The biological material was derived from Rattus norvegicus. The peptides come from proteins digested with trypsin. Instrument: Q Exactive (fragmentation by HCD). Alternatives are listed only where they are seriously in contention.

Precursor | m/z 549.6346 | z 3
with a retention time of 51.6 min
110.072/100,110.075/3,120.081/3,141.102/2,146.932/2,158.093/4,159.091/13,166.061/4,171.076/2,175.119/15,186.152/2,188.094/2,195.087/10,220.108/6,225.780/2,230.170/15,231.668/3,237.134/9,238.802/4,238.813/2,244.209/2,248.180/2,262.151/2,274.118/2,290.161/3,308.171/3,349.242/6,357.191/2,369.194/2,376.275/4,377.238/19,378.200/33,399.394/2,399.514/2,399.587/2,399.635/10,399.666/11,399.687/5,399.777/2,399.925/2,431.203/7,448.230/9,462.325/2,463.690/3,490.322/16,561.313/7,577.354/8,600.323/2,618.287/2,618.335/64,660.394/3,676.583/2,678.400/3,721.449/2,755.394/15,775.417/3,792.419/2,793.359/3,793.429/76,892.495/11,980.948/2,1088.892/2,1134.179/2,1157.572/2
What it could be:
  [+229.1629]-FISTDVHGIWSR: secure, 99%
Chemical formula: C73[13C]4H116N19[15N]O20 | Precursor mass error: +2.5 ppm | Matched intensity: 82% | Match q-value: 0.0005 | Protein's organism: Rattus norvegicus | Precursor neutral mass: 1645.882 Da
Assigned peaks: 175.119: y1+ +R, 262.151: y2+ +S, 448.230: y3+ +W, 561.313: y4+ +I, 618.335: y5+ +G, 755.394: y6+ +H, 378.200: y6++, 1157.572: y10+, 377.238: b1+ +[+229.1629]-F, 490.322: b2+ +I, 577.354: b3+ +S, 678.400: b4+ +T, 793.429: b5+ +D, 892.495: b6+ +V, 158.093: y1-NH3+, 431.203: y3-NH3+, 369.194: y6-H2O++, 660.394: b4-H2O+, 775.417: b5-H2O+, 349.242: a1+, 462.325: a2+, 195.087: internal-HG, 237.134: internal-VH, 274.118: internal-WS, 308.171: internal-HGI, 357.191: internal-GIW, 110.072: imm(H), 120.081: imm(F), 159.091: imm(W), 230.170: whole tag